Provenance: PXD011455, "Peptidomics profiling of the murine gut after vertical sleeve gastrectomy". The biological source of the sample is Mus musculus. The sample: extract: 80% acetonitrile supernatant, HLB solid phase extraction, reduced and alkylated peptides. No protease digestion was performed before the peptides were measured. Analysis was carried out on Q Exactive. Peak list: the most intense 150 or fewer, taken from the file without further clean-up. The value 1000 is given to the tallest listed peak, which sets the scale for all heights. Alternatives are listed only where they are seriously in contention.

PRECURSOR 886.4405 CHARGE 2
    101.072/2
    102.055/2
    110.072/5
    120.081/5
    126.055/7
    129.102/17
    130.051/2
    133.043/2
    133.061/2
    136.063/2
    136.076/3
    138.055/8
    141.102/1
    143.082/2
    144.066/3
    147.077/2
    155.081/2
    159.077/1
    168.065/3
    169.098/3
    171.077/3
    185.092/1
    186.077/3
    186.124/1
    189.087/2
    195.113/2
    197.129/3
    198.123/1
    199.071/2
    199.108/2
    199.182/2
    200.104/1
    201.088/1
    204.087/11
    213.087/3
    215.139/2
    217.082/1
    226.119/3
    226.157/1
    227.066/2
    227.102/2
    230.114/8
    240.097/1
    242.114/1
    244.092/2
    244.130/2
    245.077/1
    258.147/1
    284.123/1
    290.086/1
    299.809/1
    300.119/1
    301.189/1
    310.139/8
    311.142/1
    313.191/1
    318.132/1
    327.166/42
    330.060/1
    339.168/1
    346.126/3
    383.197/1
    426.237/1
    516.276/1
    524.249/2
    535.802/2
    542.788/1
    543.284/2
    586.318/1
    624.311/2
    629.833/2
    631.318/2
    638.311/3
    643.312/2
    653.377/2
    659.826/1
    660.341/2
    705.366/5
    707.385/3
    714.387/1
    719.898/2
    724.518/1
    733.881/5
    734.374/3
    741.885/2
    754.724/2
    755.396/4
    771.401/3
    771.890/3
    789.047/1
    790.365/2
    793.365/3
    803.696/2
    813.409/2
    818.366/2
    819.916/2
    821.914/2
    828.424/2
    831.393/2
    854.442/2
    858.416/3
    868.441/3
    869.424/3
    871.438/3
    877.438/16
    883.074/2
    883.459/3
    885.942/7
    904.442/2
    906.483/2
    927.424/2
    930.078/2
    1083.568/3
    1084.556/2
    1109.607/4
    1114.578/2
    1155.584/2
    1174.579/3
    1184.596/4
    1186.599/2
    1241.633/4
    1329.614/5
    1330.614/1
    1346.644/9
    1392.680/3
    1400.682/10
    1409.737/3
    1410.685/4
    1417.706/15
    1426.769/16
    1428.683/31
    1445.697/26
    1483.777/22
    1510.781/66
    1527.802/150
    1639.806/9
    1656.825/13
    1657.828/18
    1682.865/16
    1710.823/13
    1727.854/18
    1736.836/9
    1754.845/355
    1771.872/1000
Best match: (+42.01)-SDTPASTFGGRRAVPPN
Confidence: 0.60
Neutral mass: 1770.866 Da
Assignments: 1771.872 = precursor+, 1527.802 = y15+, 1510.781 = y15-NH3+, 327.166 = y3+, 1428.683 = b14-NH3+, 1445.697 = b14+, 877.438 = precursor-H2O++, 1426.769 = y14+, 1346.644 = b13+, 1639.806 = b16+, 230.114 = y2+, 310.139 = y3-NH3+, 1329.614 = b13-NH3+, 705.366 = y14-NH3++, 120.081 = Imm-F, 1241.633 = y12-NH3+, 755.396 = y15-H2O++, 771.890 = b15++, 346.126 = b3+, 638.311 = b12++, 1409.737 = y14-NH3+, 213.087 = y2-NH3+, 813.409 = y16-NH3++, 102.055 = a1+, 821.914 = y16++, 227.066 = b2-H2O+, 629.833 = y12++, 535.802 = y10++, 906.483 = y9-NH3+, 133.061 = y1+, 653.377 = y6+, 130.051 = b1+, 586.318 = y11++, 426.237 = y4+, 318.132 = a3+, 245.077 = b2+, 217.082 = a2+, 311.142 = y3-NH3+ iso1, 1330.614 = b13-NH3+ iso1